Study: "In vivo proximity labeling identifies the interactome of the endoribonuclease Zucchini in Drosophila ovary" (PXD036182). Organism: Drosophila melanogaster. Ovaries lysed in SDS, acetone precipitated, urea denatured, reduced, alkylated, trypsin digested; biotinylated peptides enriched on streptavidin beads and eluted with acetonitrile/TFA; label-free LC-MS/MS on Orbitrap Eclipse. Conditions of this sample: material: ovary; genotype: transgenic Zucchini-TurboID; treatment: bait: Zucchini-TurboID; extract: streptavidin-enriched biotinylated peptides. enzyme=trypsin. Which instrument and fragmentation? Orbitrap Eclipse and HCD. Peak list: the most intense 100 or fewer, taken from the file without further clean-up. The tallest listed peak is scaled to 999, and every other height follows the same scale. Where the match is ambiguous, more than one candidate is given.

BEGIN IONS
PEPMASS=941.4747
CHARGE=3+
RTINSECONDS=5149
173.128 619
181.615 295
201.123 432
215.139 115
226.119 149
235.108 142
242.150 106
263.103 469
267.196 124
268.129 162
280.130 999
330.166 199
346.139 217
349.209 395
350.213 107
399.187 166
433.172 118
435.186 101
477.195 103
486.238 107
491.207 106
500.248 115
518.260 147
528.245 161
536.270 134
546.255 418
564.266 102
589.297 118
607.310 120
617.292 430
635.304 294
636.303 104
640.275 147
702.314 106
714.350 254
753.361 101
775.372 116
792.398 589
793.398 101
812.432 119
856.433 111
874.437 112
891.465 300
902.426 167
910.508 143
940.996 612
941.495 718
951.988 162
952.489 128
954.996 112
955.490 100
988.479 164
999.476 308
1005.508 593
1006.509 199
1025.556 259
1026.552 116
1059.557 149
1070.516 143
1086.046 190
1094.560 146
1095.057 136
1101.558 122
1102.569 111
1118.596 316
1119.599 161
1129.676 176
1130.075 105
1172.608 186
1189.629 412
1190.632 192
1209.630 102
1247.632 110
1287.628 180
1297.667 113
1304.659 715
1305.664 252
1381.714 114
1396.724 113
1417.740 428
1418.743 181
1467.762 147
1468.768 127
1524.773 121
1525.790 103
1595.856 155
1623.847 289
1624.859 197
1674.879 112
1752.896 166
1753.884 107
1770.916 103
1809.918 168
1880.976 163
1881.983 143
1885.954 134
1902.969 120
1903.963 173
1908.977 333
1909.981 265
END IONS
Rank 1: SIESFAPSTPMGSLLDALNVRAEGVFN - 0.99
PTMs: none
Formula: C124H196N32O41S
Monoisotopic mass: 2821.3956 Da
Neutral mass: 2821.402 Da
Peptide ends: one end was not made by the enzyme
Order not fixed by the main ion series: S1-I2, S4-F5, P7-T9, P10-M11, G12-L14, R21-V25, F26-N27
Assigned peaks:
a2+	173.128
b2+	201.123
int(SF)	235.108
y2-NH3+	263.103
y2+	280.130
b3+	330.166
b4-H2O+	399.187
int(ESFA)	435.186
int(PMGSL)	486.238
a5+	536.270
b5-H2O+	546.255
b5+	564.266
a6+	607.310
b6-H2O+	617.292
b6+	635.304
b6+ M+1	636.303
b7-H2O+	714.350
y7-NH3+	775.372
y7+	792.398
y7+ M+1	793.398
y8-NH3+	874.437
y8+	891.465
b9-H2O+	902.426
y18++	951.988
y18++ M+1	952.489
y9-NH3+	988.479
b10-H2O+	999.476
y9+	1005.508
y9+ M+1	1006.509
y21-NH3++	1086.046
y21++	1094.560
y21++ M+1	1095.057
y10-NH3+	1101.558
y10-NH3+ M+1	1102.569
y10+	1118.596
y10+ M+1	1119.599
y22++	1130.075
y11-NH3+	1172.608
y11+	1189.629
y11+ M+1	1190.632
y12-NH3+	1287.628
y12+	1304.659
y12+ M+1	1305.664
y13+	1417.740
y13+ M+1	1418.743
y16+	1674.879
y18-NH3+	1885.954
y18+	1902.969
y18+ M+1	1903.963